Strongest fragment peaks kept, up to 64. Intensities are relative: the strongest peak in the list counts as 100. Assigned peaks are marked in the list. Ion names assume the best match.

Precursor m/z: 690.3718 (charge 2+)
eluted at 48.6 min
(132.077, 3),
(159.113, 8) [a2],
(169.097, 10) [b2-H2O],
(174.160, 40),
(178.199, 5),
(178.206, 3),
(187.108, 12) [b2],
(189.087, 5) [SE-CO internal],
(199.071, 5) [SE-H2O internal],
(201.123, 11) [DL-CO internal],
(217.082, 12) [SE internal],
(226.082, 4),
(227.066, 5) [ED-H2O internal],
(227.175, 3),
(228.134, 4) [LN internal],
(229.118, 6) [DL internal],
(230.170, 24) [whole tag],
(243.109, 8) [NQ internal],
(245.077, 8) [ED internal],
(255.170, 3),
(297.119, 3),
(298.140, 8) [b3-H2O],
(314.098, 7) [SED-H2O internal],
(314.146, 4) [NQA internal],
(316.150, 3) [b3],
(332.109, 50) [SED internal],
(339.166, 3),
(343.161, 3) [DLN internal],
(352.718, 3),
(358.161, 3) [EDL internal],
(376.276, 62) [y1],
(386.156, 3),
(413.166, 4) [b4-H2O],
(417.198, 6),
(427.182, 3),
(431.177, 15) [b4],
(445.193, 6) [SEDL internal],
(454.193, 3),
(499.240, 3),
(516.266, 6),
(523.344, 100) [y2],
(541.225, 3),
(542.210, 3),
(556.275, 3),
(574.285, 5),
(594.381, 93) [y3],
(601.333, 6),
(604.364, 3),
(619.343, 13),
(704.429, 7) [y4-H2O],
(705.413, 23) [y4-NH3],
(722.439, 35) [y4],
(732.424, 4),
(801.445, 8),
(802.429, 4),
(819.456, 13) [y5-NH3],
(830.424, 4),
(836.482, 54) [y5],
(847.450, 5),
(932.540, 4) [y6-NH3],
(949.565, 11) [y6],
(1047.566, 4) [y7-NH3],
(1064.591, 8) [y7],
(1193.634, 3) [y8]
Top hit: VSEDLNQAFK(tmt)
Confidence: secure, 99%
Modified residues: a TMT 6/10/11-plex tag on K10
Chemical formula: C58[13C]4H99N14[15N]O20
Theoretical neutral mass: 1378.7295 Da
Mass error: -0.4 ppm
Explained intensity: 81%
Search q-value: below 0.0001
Source protein: Cullin-5 (Cul5, Q9D5V5)
Organism: Mus musculus

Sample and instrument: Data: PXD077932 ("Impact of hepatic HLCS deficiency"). Species of origin: Mus musculus. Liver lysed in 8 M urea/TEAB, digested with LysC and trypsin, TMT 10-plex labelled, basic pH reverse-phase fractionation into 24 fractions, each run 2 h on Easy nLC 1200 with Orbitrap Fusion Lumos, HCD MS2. Conditions of this sample: run type: fraction series; material: liver; genotype: Hlcs floxed; time: 24 h fasted; tmt mix: eGFP-injected control and iCre-injected Hlcs liver knockout; fraction: 20. Proteins were proteolysed with trypsin. Setup: Orbitrap Fusion Lumos, HCD.